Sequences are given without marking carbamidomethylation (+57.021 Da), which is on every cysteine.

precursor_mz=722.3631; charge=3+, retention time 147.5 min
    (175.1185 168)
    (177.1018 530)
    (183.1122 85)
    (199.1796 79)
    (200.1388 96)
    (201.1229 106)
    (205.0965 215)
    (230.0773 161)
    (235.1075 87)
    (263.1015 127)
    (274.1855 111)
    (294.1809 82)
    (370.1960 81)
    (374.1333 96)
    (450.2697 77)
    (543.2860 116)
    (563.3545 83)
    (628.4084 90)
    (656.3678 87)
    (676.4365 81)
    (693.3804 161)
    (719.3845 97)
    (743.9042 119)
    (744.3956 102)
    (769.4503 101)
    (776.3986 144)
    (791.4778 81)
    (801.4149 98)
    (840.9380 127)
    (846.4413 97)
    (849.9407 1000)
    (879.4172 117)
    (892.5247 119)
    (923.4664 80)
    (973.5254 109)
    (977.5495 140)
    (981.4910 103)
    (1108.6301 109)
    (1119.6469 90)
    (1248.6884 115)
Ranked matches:
1. GFFDPN[Deamidated]THENLTYVQLLR [0.99]
Modifications: deamidation on N6
Elemental formula: C99H145N25O30
Precursor error: +3.9 ppm
Source protein: Epiplakin (EPPK1, P58107)
Protein's organism: Homo sapiens
Measured neutral mass: 2164.067 Da
Fragment assignments: y1 at 175.1185; y5 at 628.4084; y6 at 791.4778; y7 at 892.5247; y9 at 1119.6469; y10 at 1248.6884; y11^2+ at 693.3804; y12^2+ at 743.9042; y13^2+ at 801.4149; y14^2+ at 849.9407; b2 at 205.0965; y14-H2O^2+ at 840.9380; a2 at 177.1018; internal FD-CO at 235.1075; internal FD at 263.1015

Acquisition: Origin (species): Homo sapiens. Experimental condition: material: colon mucosal biopsy (sigmoid colon); clinical group: healthy; treatment: formalin-fixed paraffin-embedded; time: 30 min at room temperature before stabilization; method: label-free nanoLC-MS/MS, Q Exactive Plus, positive HCD. For digestion, trypsin was used. Ions fragmented via HCD.